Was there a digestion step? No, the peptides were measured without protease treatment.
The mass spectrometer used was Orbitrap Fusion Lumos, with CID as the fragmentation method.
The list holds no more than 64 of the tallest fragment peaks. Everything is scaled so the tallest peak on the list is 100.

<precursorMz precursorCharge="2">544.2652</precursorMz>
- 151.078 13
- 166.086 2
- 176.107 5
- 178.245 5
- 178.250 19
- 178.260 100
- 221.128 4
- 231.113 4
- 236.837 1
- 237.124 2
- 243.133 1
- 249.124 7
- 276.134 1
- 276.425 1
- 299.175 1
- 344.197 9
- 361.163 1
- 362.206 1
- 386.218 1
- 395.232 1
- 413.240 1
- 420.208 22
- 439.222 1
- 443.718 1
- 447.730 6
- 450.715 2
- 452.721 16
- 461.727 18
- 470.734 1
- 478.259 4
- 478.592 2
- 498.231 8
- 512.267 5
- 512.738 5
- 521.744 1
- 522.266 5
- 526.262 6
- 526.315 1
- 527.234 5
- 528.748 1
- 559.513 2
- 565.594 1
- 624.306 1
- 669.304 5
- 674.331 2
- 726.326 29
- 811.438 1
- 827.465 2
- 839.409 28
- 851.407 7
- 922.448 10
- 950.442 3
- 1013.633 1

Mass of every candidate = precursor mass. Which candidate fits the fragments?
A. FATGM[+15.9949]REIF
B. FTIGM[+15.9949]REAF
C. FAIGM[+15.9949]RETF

Option B. Counting the matched b and y ions gives 4 for A, 13 for B and 4 for C.

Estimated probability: 0.99
Peak labels: [(166.086, "y1"), (221.128, "a2"), (231.113, "b2-18"), (237.124, "y2"), (249.124, "b2"), (344.197, "b3-18"), (361.163, "int GM[+15.9949]R"), (362.206, "b3"), (420.208, "y7^2"), (452.721, "b8-18^2"), (461.727, "b8^2"), (470.734, "y8^2"), (512.267, "prec-64^2"), (522.266, "y4"), (669.304, "y5"), (726.326, "y6"), (839.409, "y7"), (851.407, "b7"), (922.448, "b8")]